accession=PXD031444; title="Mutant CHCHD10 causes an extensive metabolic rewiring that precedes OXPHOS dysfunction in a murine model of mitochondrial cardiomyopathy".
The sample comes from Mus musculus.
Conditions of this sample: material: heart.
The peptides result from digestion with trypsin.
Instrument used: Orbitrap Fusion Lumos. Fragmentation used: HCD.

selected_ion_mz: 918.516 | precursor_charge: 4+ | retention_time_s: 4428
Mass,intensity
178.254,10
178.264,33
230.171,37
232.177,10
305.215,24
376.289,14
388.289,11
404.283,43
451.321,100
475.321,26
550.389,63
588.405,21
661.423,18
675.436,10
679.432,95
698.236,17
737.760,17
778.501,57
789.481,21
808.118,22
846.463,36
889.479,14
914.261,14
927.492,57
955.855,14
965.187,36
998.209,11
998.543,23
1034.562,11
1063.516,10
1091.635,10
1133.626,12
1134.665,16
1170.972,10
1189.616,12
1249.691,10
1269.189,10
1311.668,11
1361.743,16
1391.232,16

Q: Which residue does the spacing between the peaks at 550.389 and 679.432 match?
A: Spacing 129.043 -> glutamate (E), residue mass 129.043.

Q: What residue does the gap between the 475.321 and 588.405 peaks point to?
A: Peak-to-peak difference 113.084; matches leucine or isoleucine (L/I), residue mass 113.084.

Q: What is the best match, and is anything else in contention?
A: [+304.2071]-VALSNMNVIDRK[+304.2071]PYPDDENLVEVK[+304.2071] (99%)

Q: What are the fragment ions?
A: 451.321 = y1 | 679.432 = y3 | 550.389 = y2 | 927.492 = b19^3 | 778.501 = y4 | 404.283 = b1 | 846.463 = b17^3 | 965.187 = b20^3 | 475.321 = b2 | 305.215 = whole tag | 998.543 = b21^3 iso1 | 808.118 = b16^3 | 588.405 = b3 | 789.481 = b5 | 661.423 = y3-H2O | 1134.665 = y7 | 1361.743 = b10 | 914.261 = parent-NH3^4 | 376.289 = a1 | 889.479 = b18^3 | 1133.626 = b8 | 998.209 = b21^3 | 1034.562 = b7 | 1269.189 = b17^2 | 1249.691 = y8 | 675.436 = b4

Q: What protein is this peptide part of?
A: Puromycin-sensitive aminopeptidase (Npepps, Q11011), residues 212 to 235.

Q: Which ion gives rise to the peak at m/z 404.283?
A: At m/z 404.283 the ion is b1, which denotes the first residue (V), charge 1+.

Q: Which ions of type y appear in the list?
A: y1, y2, y3, y4, y7 and y8.

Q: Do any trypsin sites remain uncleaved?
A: n = 1; after R11.